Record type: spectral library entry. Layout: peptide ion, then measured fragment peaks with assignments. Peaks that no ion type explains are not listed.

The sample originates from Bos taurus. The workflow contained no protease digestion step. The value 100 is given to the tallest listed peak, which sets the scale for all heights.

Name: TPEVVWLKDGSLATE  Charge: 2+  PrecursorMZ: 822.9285
* [148.060,14] = y1
* [171.112,11] = a2
* [199.107,20] = b2
* [227.102,12] = internal PE
* [249.107,44] = y2
* [326.170,16] = internal PEV
* [328.149,52] = b3
* [399.221,20] = a4
* [425.238,11] = internal PEVV
* [427.217,56] = b4
* [498.290,11] = a5
* [508.275,10] = b5-H2O
* [526.285,45] = b5
* [712.364,24] = b6
* [820.403,40] = y8
* [825.448,28] = b7
* [933.486,43] = y9
* [1101.550,15] = y10-H2O
* [1119.564,100] = y10
* [1200.620,10] = y11-H2O
* [1212.623,18] = b11
* [1218.632,84] = y11
* [1297.708,11] = a12
* [1307.689,11] = b12-H2O
* [1317.699,23] = y12
* [1325.708,18] = b12
* [1378.738,12] = b13-H2O
* [1396.741,36] = b13
* [1446.741,16] = y13
* [1479.772,13] = b14-H2O
* [1543.787,11] = y14
* [1644.842,30] = p
Posterior probability: 99%